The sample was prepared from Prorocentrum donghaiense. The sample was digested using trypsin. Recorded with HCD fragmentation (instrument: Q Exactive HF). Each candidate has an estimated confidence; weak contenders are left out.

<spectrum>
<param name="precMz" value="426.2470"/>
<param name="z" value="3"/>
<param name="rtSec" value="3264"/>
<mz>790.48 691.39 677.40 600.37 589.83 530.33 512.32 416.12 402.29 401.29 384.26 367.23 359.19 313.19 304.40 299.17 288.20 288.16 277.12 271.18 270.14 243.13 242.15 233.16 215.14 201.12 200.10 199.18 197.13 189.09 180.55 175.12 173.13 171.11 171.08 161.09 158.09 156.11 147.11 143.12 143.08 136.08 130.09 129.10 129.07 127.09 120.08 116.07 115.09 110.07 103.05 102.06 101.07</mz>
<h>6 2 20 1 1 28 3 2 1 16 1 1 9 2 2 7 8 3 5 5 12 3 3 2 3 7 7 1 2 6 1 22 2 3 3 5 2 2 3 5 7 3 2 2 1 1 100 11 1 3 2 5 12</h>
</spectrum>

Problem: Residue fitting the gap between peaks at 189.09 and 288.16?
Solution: The spacing of 99.07 matches valine (V), whose residue mass is 99.07.

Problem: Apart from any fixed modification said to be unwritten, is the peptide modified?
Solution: No, none to report.

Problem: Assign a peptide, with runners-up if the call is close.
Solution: STVAQLFEILR (very high)

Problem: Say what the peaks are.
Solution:
101.07: immonium Q
102.06: immonium E
120.08: immonium F
143.12: int. VA-28
158.09: y1-17
161.09: a2
171.08: b2-18
171.11: int. VA
173.13: int. TV-28
175.12: y1
189.09: b2
200.10: int. AQ
201.12: int. TV
215.14: int. EI-28
242.15: int. QL
243.13: int. EI
270.14: b3-18
271.18: y2-17
277.12: int. FE
288.16: b3
288.20: y2
299.17: int. VAQ
313.19: int. AQL
359.19: b4
384.26: y3-17
401.29: y3
512.32: y4-18
530.33: y4
677.40: y5
790.48: y6

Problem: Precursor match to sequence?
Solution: The mass error is +0.4 ppm, as the calculated m/z is 426.2468.

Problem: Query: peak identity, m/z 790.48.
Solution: Ion y6 is the peak at m/z 790.48: the last 6 residues (LFEILR), charge 1+.